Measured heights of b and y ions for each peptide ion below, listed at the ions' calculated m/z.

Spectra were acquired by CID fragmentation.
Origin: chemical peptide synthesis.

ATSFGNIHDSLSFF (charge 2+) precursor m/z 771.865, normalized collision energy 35
313.1547|458 (y(2))
400.1867|139 (y(3))
407.1925|28 (b(4))
426.6980|28 (y(7)²⁺)
464.2140|28 (b(5))
472.2170|28 (b(9)²⁺)
513.2708|69 (y(4))
515.7331|42 (b(10)²⁺)
540.2615|42 (y(9)²⁺)
568.7722|28 (y(10)²⁺)
572.2751|97 (b(11)²⁺)
578.2569|55 (b(6))
600.3028|69 (y(5))
615.7911|236 (b(12)²⁺)
642.3064|222 (y(11)²⁺)
685.8224|597 (y(12)²⁺)
689.3253|999 (b(13)²⁺)
691.3409|139 (b(7))
715.3297|111 (y(6))
736.3463|180 (y(13)²⁺)
828.3999|153 (b(8))
852.3887|375 (y(7))
943.4268|125 (b(9))
965.4727|139 (y(8))
1030.4589|153 (b(10))
1079.5156|153 (y(9))
1136.5371|416 (y(10))
1143.5430|958 (b(11))
1230.5750|930 (b(12))
1283.6055|125 (y(11))
1370.6376|97 (y(12))
1377.6433|83 (b(13))

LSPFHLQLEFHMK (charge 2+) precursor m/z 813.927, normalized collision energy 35
278.1533|20 (y(2))
415.2122|40 (y(3))
562.2806|110 (y(4))
582.3035|50 (b(5))
591.8080|140 (y(9)²⁺)
665.3423|20 (y(10)²⁺)
675.3537|90 (b(11)²⁺)
691.3232|80 (y(5))
695.3875|80 (b(6))
713.8687|999 (y(11)²⁺)
740.8739|140 (b(12)²⁺)
757.3846|120 (y(12)²⁺)
804.4073|599 (y(6))
823.4461|20 (b(7))
932.4658|130 (y(7))
936.5302|60 (b(8))
1045.5499|170 (y(8))
1065.5728|110 (b(9))
1182.6088|100 (y(9))
1212.6411|60 (b(10))
1329.6772|30 (y(10))
1349.7001|50 (b(11))
1426.7300|20 (y(11))
1480.7406|20 (b(12))

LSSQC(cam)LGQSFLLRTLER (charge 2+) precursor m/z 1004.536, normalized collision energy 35
417.2456|43 (y(3))
518.2933|174 (y(4))
567.8351|43 (y(9)²⁺)
631.8644|999 (y(10)²⁺)
660.3751|87 (y(11)²⁺)
674.3944|43 (y(5))
716.9172|87 (y(12)²⁺)
746.3502|87 (b(7))
787.4785|87 (y(6))
796.9325|130 (y(13)²⁺)
852.9587|87 (b(15)²⁺)
860.9618|87 (y(14)²⁺)
874.4088|87 (b(8))
900.5625|87 (y(7))
904.4778|217 (y(15)²⁺)
917.4800|87 (b(16)²⁺)
947.9938|174 (y(16)²⁺)
961.4407|174 (b(9))
1047.6310|43 (y(8))
1134.6630|87 (y(9))
1319.7430|43 (y(11))
1490.7784|130 (b(13))
1591.8260|87 (b(14))
1704.9102|87 (b(15))
1833.9528|565 (b(16))

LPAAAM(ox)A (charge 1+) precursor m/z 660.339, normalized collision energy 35
211.1441|40 (b(2))
237.0903|110 (y(2))
282.1812|140 (b(3))
308.1275|150 (y(3))
353.2183|380 (b(4))
379.1646|190 (y(4))
424.2554|999 (b(5))
450.2017|250 (y(5))
547.2545|370 (y(6))
571.2908|779 (b(6))

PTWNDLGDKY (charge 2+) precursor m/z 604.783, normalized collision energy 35
182.0812|70 (y(1))
199.1077|90 (b(2))
310.1761|140 (y(2))
385.1870|40 (b(3))
412.6929|20 (y(7)²⁺)
425.2031|60 (y(3))
482.2245|210 (y(4))
499.2299|100 (b(4))
505.7325|100 (y(8)²⁺)
514.2458|300 (b(9)²⁺)
556.2563|30 (y(9)²⁺)
595.3086|999 (y(5))
614.2569|220 (b(5))
710.3356|180 (y(6))
727.3409|120 (b(6))
784.3624|40 (b(7))
824.3785|170 (y(7))
899.3893|340 (b(8))
1010.4578|490 (y(8))
1027.4844|140 (b(9))
1111.5055|150 (y(9))

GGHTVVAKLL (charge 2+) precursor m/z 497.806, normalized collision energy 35
245.1860|160 (y(2))
252.1091|60 (b(3))
353.1568|100 (b(4))
373.2809|80 (y(3))
375.7165|120 (b(8)²⁺)
432.2585|999 (b(9)²⁺)
440.7844|230 (y(8)²⁺)
444.3181|90 (y(4))
452.2252|170 (b(5))
469.2951|50 (y(9)²⁺)
543.3865|200 (y(5))
551.2936|130 (b(6))
622.3307|250 (b(7))
642.4549|150 (y(6))
743.5026|130 (y(7))
750.4257|240 (b(8))
863.5098|60 (b(9))

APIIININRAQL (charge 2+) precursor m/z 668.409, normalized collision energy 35
260.1605|90 (y(2))
282.1812|90 (b(3))
331.1976|60 (y(3))
357.7165|20 (y(6)²⁺)
395.2653|220 (b(4))
414.7379|20 (y(7)²⁺)
471.2800|20 (y(8)²⁺)
487.2987|120 (y(4))
503.3138|110 (b(9)²⁺)
508.3493|190 (b(5))
527.8220|40 (y(9)²⁺)
538.8324|150 (b(10)²⁺)
584.3641|70 (y(10)²⁺)
601.3416|420 (y(5))
602.8617|999 (b(11)²⁺)
622.3923|170 (b(6))
632.8904|120 (y(11)²⁺)
714.4257|210 (y(6))
735.4763|190 (b(7))
828.4686|639 (y(7))
849.5193|60 (b(8))
941.5527|500 (y(8))
1005.6204|230 (b(9))
1054.6367|230 (y(9))
1076.6575|380 (b(10))
1167.7208|60 (y(10))
1204.7161|20 (b(11))